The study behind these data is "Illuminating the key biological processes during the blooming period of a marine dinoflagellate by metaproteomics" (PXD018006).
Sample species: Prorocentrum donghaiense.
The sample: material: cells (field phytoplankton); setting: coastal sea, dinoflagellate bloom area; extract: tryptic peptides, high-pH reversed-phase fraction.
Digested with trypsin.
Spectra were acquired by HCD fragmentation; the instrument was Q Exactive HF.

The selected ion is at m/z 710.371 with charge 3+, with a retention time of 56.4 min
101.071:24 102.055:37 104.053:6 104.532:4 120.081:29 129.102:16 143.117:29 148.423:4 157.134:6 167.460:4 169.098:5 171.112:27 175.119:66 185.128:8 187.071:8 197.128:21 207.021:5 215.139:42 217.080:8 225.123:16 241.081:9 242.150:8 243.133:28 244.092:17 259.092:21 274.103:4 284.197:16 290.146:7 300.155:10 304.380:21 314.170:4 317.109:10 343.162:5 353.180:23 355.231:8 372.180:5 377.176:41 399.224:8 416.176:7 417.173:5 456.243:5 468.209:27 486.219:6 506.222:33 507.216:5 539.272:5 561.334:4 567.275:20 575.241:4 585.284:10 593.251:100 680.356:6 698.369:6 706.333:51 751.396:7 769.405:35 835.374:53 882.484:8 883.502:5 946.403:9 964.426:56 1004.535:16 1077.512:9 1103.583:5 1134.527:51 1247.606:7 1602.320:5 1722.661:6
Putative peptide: ELQDVIAILGLEELSESDR [0.99]
PTMs: none; Monoisotopic mass: 2128.0899 Da; Bond coverage: 16 of 18; Observed mass: 2128.091 Da; Peptide ends: one end was not made by the enzyme; Order not fixed by the main ion series: E1-L2, Q3-D4
Peak annotations:
ion	m/z
y1	175.119
y2	290.146
y3	377.176
y4	506.222
y5	593.251
y6	706.333
y7	835.374
y8	964.426
y9	1077.512
y10	1134.527
y11	1247.606
b2	243.133
b4	486.219
b5	585.284
b6	698.369
b7	769.405
b8	882.484
y5-H2O	575.241
y8-H2O	946.403
b2-H2O	225.123
b3-H2O	353.180
b4-H2O	468.209
b5-H2O	567.275
b6-H2O	680.356
b7-H2O	751.396
a1	102.055
a2	215.139
internal LG-CO	143.117
internal IA-CO	157.134
internal LG	171.112
internal IA	185.128
internal SE	217.080
internal EE-H2O	241.081
internal LQ	242.150
internal QD	244.092
internal EE	259.092
internal VIA	284.197
internal GLE	300.155
internal QDV	343.162
internal AILG	355.231
internal DVIA	399.224
internal LQDV	456.243
imm Q	101.071